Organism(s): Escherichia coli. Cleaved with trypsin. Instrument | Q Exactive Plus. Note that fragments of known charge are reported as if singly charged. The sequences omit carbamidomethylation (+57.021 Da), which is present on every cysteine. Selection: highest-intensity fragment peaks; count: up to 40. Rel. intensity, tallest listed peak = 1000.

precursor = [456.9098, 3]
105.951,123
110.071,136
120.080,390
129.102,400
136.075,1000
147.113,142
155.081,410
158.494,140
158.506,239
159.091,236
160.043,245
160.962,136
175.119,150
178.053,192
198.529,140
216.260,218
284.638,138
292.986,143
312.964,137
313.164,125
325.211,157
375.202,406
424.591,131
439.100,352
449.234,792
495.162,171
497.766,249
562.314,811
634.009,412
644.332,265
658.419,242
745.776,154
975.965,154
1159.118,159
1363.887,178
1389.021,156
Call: KTVEWYLSNTK
Conf.: high, 90%
Could also be: none found
PTMs: none
Molecular formula: C63H97N15O19
Calculated mass: 1367.7085 Da
Mass error: -0.7 ppm
Intensity explained: 38%
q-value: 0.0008
Protein: dTDP-glucose 4,6-dehydratase 1 (rfbB, P37759)
Protein's organism: Escherichia coli
Peak identities:
y1	147.113
y4	449.234
y5	562.314
b5	644.332
y1-18	129.102
imm Y	136.075
imm W	159.091